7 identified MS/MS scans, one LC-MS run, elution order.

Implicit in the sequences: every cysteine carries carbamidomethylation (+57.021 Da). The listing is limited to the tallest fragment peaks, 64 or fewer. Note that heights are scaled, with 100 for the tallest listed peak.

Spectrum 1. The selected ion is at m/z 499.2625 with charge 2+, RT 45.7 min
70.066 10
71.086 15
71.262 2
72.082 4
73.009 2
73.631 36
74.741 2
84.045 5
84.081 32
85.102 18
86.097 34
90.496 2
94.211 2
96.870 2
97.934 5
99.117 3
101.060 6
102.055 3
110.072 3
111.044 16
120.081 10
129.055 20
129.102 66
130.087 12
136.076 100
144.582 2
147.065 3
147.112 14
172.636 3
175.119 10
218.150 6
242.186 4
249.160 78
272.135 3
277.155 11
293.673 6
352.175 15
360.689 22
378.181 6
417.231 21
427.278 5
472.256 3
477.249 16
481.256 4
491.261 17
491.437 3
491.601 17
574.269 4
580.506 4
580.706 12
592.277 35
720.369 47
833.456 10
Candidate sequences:
#1 YLKDVCAK as its M+1 isotope	firm
Calculated mass: 995.5110 Da; Matched intensity: 68%; Cleavages seen: 7 of 7; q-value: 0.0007
What each peak is:
70.066 10 unassigned
71.086 15 unassigned
71.262 2 unassigned
72.082 4 immonium V
73.009 2 unassigned
73.631 36 unassigned
74.741 2 unassigned
84.045 5 unassigned
84.081 32 immonium K-17
85.102 18 unassigned
86.097 34 immonium L/I
90.496 2 unassigned
94.211 2 unassigned
96.870 2 unassigned
97.934 5 unassigned
99.117 3 unassigned
101.060 6 unassigned
102.055 3 unassigned
110.072 3 unassigned
111.044 16 unassigned
120.081 10 unassigned
129.055 20 unassigned
129.102 66 y1-18
130.087 12 y1-17
136.076 100 immonium Y
144.582 2 unassigned
147.065 3 unassigned
147.112 14 y1
172.636 3 unassigned
175.119 10 unassigned
218.150 6 y2
242.186 4 LK internal
249.160 78 a2
272.135 3 unassigned
277.155 11 b2
293.673 6 unassigned
352.175 15 y6-17^2
360.689 22 y6^2
378.181 6 y3
417.231 21 y7^2
427.278 5 unassigned
472.256 3 unassigned
477.249 16 y4
481.256 4 unassigned
491.261 17 unassigned
491.437 3 unassigned
491.601 17 unassigned
574.269 4 y5-18
580.506 4 unassigned
580.706 12 unassigned
592.277 35 y5
720.369 47 y6
833.456 10 y7

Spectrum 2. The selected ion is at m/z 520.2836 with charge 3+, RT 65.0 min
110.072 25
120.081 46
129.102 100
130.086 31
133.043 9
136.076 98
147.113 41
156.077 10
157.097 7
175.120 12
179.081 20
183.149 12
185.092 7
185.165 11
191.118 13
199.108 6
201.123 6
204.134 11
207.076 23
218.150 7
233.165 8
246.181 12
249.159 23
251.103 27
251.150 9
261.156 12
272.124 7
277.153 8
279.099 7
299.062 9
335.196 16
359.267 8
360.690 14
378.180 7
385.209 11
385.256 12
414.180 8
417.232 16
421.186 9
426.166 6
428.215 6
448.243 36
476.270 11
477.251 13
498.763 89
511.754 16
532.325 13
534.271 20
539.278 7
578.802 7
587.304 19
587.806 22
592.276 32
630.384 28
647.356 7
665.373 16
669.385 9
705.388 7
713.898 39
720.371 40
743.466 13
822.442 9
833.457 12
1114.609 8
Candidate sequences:
#1 MPSKDQQLGVDLVK as its M+1 isotope	firm
Calculated mass: 1556.8232 Da; Matched intensity: 26%; Cleavages seen: 8 of 13; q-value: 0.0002
What each peak is:
110.072 25 unassigned
120.081 46 unassigned
129.102 100 y1-18
130.086 31 y1-17
133.043 9 unassigned
136.076 98 unassigned
147.113 41 y1
156.077 10 unassigned
157.097 7 unassigned
175.120 12 unassigned
179.081 20 unassigned
183.149 12 unassigned
185.092 7 unassigned
185.165 11 unassigned
191.118 13 unassigned
199.108 6 unassigned
201.123 6 unassigned
204.134 11 unassigned
207.076 23 unassigned
218.150 7 unassigned
233.165 8 unassigned
246.181 12 y2
249.159 23 unassigned
251.103 27 unassigned
251.150 9 unassigned
261.156 12 unassigned
272.124 7 unassigned
277.153 8 unassigned
279.099 7 unassigned
299.062 9 unassigned
335.196 16 unassigned
359.267 8 y3
360.690 14 unassigned
378.180 7 unassigned
385.209 11 unassigned
385.256 12 unassigned
414.180 8 unassigned
417.232 16 unassigned
421.186 9 unassigned
426.166 6 unassigned
428.215 6 unassigned
448.243 36 unassigned
476.270 11 y13^3
477.251 13 unassigned
498.763 89 unassigned
511.754 16 unassigned
532.325 13 unassigned
534.271 20 unassigned
539.278 7 unassigned
578.802 7 unassigned
587.304 19 unassigned
587.806 22 unassigned
592.276 32 unassigned
630.384 28 y6
647.356 7 unassigned
665.373 16 y12^2
669.385 9 unassigned
705.388 7 y13-17^2
713.898 39 y13^2
720.371 40 unassigned
743.466 13 y7
822.442 9 unassigned
833.457 12 unassigned
1114.609 8 y10

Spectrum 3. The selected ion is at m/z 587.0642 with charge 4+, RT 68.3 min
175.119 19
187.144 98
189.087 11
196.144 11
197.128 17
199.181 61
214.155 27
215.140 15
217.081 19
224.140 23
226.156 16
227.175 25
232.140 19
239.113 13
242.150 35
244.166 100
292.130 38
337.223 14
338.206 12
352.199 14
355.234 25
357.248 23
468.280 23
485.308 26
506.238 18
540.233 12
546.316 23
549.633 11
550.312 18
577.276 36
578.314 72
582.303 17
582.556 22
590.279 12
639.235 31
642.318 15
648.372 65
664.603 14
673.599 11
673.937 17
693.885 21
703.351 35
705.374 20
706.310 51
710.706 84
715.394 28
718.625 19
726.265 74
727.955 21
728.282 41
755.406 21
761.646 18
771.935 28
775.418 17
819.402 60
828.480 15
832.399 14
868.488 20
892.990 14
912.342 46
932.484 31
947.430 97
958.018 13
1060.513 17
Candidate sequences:
#1 TISEEELLSKDSIRPEDVKR as its M+1 isotope	good
Calculated mass: 2343.2282 Da; Matched intensity: 20%; Cleavages seen: 8 of 19; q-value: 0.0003
What each peak is:
175.119 19 y1
187.144 98 a2
189.087 11 unassigned
196.144 11 unassigned
197.128 17 b2-18
199.181 61 unassigned
214.155 27 unassigned
215.140 15 b2
217.081 19 unassigned
224.140 23 unassigned
226.156 16 unassigned
227.175 25 unassigned
232.140 19 unassigned
239.113 13 unassigned
242.150 35 unassigned
244.166 100 unassigned
292.130 38 unassigned
337.223 14 unassigned
338.206 12 y8^3
352.199 14 unassigned
355.234 25 unassigned
357.248 23 unassigned
468.280 23 unassigned
485.308 26 unassigned
506.238 18 unassigned
540.233 12 unassigned
546.316 23 unassigned
549.633 11 unassigned
550.312 18 y9^2
577.276 36 unassigned
578.314 72 unassigned
582.303 17 unassigned
582.556 22 p-17^4
590.279 12 unassigned
639.235 31 unassigned
642.318 15 unassigned
648.372 65 unassigned
664.603 14 unassigned
673.599 11 unassigned
673.937 17 unassigned
693.885 21 unassigned
703.351 35 unassigned
705.374 20 unassigned
706.310 51 unassigned
710.706 84 y18^3
715.394 28 y12^2
718.625 19 unassigned
726.265 74 unassigned
727.955 21 unassigned
728.282 41 unassigned
755.406 21 unassigned
761.646 18 unassigned
771.935 28 y13^2
775.418 17 unassigned
819.402 60 unassigned
828.480 15 y14^2
832.399 14 unassigned
868.488 20 unassigned
892.990 14 y15^2
912.342 46 unassigned
932.484 31 unassigned
947.430 97 unassigned
958.018 13 unassigned
1060.513 17 unassigned

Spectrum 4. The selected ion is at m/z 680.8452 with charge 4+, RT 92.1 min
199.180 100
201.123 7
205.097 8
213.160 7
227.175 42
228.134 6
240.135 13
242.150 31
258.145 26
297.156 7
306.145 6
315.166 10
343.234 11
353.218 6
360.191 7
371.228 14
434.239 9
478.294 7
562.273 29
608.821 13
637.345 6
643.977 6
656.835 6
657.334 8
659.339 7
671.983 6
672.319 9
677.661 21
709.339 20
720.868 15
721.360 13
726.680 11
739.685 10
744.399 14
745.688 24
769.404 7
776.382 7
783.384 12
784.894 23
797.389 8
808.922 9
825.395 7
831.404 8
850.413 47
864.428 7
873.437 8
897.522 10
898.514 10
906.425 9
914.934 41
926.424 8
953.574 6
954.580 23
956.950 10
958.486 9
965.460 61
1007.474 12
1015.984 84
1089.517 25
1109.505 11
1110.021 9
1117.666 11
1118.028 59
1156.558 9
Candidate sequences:
#1 ILSGLGFTTEMQQRPVNHFSGGWR as its M+2 isotope	firm
Calculated mass: 2717.3496 Da; Matched intensity: 74%; Cleavages seen: 14 of 23; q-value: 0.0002
What each peak is:
199.180 100 a2
201.123 7 LS internal
205.097 8 GF internal
213.160 7 unassigned
227.175 42 b2
228.134 6 GLG internal
240.135 13 LSG-18 internal
242.150 31 unassigned
258.145 26 LSG internal
297.156 7 unassigned
306.145 6 GFT internal
315.166 10 SGLG internal
343.234 11 a4
353.218 6 b4-18
360.191 7 unassigned
371.228 14 b4
434.239 9 unassigned
478.294 7 unassigned
562.273 29 y5
608.821 13 unassigned
637.345 6 unassigned
643.977 6 y16^3
656.835 6 y11^2
657.334 8 y11^2 iso1
659.339 7 unassigned
671.983 6 unassigned
672.319 9 unassigned
677.661 21 y17^3
709.339 20 y6
720.868 15 y12^2
721.360 13 unassigned
726.680 11 y18^3
739.685 10 unassigned
744.399 14 unassigned
745.688 24 y19^3
769.404 7 unassigned
776.382 7 y13-17^2
783.384 12 y20^3
784.894 23 y13^2
797.389 8 unassigned
808.922 9 unassigned
825.395 7 unassigned
831.404 8 y22^3
850.413 47 y14^2
864.428 7 unassigned
873.437 8 unassigned
897.522 10 unassigned
898.514 10 unassigned
906.425 9 y15-17^2
914.934 41 y15^2
926.424 8 unassigned
953.574 6 unassigned
954.580 23 unassigned
956.950 10 y16-17^2
958.486 9 unassigned
965.460 61 y16^2
1007.474 12 y17-17^2
1015.984 84 y17^2
1089.517 25 y18^2
1109.505 11 y19-17^2
1110.021 9 unassigned
1117.666 11 unassigned
1118.028 59 y19^2
1156.558 9 y10

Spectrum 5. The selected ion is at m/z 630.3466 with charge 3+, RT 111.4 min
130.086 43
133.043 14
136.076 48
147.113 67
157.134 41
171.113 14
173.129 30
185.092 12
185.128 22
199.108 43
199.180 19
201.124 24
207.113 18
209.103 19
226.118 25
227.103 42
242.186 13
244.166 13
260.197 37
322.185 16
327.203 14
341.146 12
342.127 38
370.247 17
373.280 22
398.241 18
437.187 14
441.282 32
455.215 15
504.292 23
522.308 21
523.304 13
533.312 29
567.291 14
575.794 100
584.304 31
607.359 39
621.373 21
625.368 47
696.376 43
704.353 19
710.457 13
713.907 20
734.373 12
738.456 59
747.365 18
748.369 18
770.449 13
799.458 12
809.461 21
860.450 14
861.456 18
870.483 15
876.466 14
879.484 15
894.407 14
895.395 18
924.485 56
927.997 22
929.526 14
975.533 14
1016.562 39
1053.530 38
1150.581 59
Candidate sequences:
#1 AKGLAPSLPEDLYCLIK as its M+1 isotope	firm
Calculated mass: 1887.0176 Da; Matched intensity: 65%; Cleavages seen: 12 of 16; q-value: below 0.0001
What each peak is:
130.086 43 y1-17
133.043 14 immonium C(cam)
136.076 48 immonium Y
147.113 67 y1
157.134 41 LA-28 internal
171.113 14 GL internal
173.129 30 SL-28 internal
185.092 12 PS internal
185.128 22 LA internal
199.108 43 PE-28 internal
199.180 19 unassigned
201.124 24 SL internal
207.113 18 unassigned
209.103 19 unassigned
226.118 25 unassigned
227.103 42 PE internal
242.186 13 y2-18
244.166 13 unassigned
260.197 37 y2
322.185 16 unassigned
327.203 14 unassigned
341.146 12 unassigned
342.127 38 PED internal
370.247 17 b4
373.280 22 y3
398.241 18 unassigned
437.187 14 LYC internal
441.282 32 b5
455.215 15 LPED internal
504.292 23 unassigned
522.308 21 unassigned
523.304 13 unassigned
533.312 29 y4
567.291 14 unassigned
575.794 100 y9^2
584.304 31 unassigned
607.359 39 b7-18
621.373 21 unassigned
625.368 47 b7
696.376 43 y5
704.353 19 unassigned
710.457 13 a8
713.907 20 unassigned
734.373 12 unassigned
738.456 59 b8
747.365 18 unassigned
748.369 18 unassigned
770.449 13 unassigned
799.458 12 unassigned
809.461 21 y6
860.450 14 unassigned
861.456 18 unassigned
870.483 15 unassigned
876.466 14 unassigned
879.484 15 unassigned
894.407 14 unassigned
895.395 18 unassigned
924.485 56 y7
927.997 22 unassigned
929.526 14 unassigned
975.533 14 unassigned
1016.562 39 unassigned
1053.530 38 y8
1150.581 59 y9

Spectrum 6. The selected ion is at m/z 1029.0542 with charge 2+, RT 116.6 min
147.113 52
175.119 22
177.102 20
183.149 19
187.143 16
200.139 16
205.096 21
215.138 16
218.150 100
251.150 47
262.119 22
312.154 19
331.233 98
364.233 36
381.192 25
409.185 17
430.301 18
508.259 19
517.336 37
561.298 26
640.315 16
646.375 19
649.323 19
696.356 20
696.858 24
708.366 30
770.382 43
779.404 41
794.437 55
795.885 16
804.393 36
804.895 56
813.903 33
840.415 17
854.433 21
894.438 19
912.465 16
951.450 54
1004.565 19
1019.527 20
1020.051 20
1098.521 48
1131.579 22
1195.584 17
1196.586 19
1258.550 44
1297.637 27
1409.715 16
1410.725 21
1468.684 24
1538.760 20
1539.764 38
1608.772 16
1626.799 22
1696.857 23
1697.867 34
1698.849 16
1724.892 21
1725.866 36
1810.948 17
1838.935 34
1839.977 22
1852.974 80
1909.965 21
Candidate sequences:
#1 GFGFVTFRDPATIESVLAK as its M+2 isotope	firm
Calculated mass: 2054.0837 Da; Matched intensity: 43%; Cleavages seen: 12 of 18; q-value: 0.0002
What each peak is:
147.113 52 y1
175.119 22 unassigned
177.102 20 a2
183.149 19 unassigned
187.143 16 unassigned
200.139 16 y2-18
205.096 21 b2
215.138 16 unassigned
218.150 100 y2
251.150 47 unassigned
262.119 22 b3
312.154 19 unassigned
331.233 98 y3
364.233 36 unassigned
381.192 25 a4
409.185 17 b4
430.301 18 y4
508.259 19 b5
517.336 37 y5
561.298 26 unassigned
640.315 16 b12-17^2
646.375 19 y6
649.323 19 unassigned
696.356 20 b13-18^2
696.858 24 b13-17^2
708.366 30 unassigned
770.382 43 unassigned
779.404 41 unassigned
794.437 55 unassigned
795.885 16 unassigned
804.393 36 b15-18^2
804.895 56 b15-17^2
813.903 33 unassigned
840.415 17 unassigned
854.433 21 unassigned
894.438 19 unassigned
912.465 16 b8
951.450 54 unassigned
1004.565 19 unassigned
1019.527 20 p-17^2
1020.051 20 unassigned
1098.521 48 unassigned
1131.579 22 unassigned
1195.584 17 b11
1196.586 19 b11 iso1
1258.550 44 unassigned
1297.637 27 unassigned
1409.715 16 b13
1410.725 21 b13 iso1
1468.684 24 unassigned
1538.760 20 b14
1539.764 38 b14 iso1
1608.772 16 b15-17
1626.799 22 unassigned
1696.857 23 unassigned
1697.867 34 unassigned
1698.849 16 unassigned
1724.892 21 unassigned
1725.866 36 unassigned
1810.948 17 unassigned
1838.935 34 unassigned
1839.977 22 unassigned
1852.974 80 unassigned
1909.965 21 unassigned

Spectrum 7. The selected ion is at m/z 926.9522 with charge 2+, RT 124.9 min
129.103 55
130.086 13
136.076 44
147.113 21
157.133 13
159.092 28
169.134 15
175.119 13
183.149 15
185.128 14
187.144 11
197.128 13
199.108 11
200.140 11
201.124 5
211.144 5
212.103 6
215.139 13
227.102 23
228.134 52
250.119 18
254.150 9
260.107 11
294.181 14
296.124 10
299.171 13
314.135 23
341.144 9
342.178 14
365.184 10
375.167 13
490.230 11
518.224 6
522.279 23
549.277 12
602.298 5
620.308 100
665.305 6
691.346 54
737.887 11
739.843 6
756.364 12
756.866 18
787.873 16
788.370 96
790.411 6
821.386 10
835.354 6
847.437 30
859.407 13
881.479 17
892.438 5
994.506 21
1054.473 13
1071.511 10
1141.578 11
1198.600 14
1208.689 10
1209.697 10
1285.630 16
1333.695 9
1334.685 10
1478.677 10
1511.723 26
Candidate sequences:
#1 [+43.0058]-AINPESGFFGVAPGTSMK	good
Calculated mass: 1851.8825 Da; Matched intensity: 48%; Cleavages seen: 12 of 17; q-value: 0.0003
What each peak is:
129.103 55 y1-18
130.086 13 y1-17
136.076 44 unassigned
147.113 21 y1
157.133 13 unassigned
159.092 28 unassigned
169.134 15 unassigned
175.119 13 unassigned
183.149 15 unassigned
185.128 14 unassigned
187.144 11 unassigned
197.128 13 unassigned
199.108 11 unassigned
200.140 11 a2
201.124 5 unassigned
211.144 5 unassigned
212.103 6 unassigned
215.139 13 unassigned
227.102 23 unassigned
228.134 52 b2
250.119 18 unassigned
254.150 9 unassigned
260.107 11 unassigned
294.181 14 unassigned
296.124 10 PES-18 internal
299.171 13 unassigned
314.135 23 PES internal
341.144 9 NPE internal
342.178 14 b3
365.184 10 y3
375.167 13 unassigned
490.230 11 unassigned
518.224 6 PESGF internal
522.279 23 unassigned
549.277 12 unassigned
602.298 5 y6-18
620.308 100 y6
665.305 6 unassigned
691.346 54 y7
737.887 11 unassigned
739.843 6 unassigned
756.364 12 y15^2
756.866 18 y15^2 iso1
787.873 16 unassigned
788.370 96 unassigned
790.411 6 y8
821.386 10 unassigned
835.354 6 unassigned
847.437 30 y9
859.407 13 b8
881.479 17 unassigned
892.438 5 unassigned
994.506 21 y10
1054.473 13 unassigned
1071.511 10 unassigned
1141.578 11 y11
1198.600 14 y12
1208.689 10 unassigned
1209.697 10 unassigned
1285.630 16 y13
1333.695 9 unassigned
1334.685 10 unassigned
1478.677 10 unassigned
1511.723 26 y15

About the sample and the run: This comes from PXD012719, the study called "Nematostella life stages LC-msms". The sample derives from Nematostella vectensis. The proteins were cleaved with trypsin. Instrument: Q Exactive; fragmentation: HCD.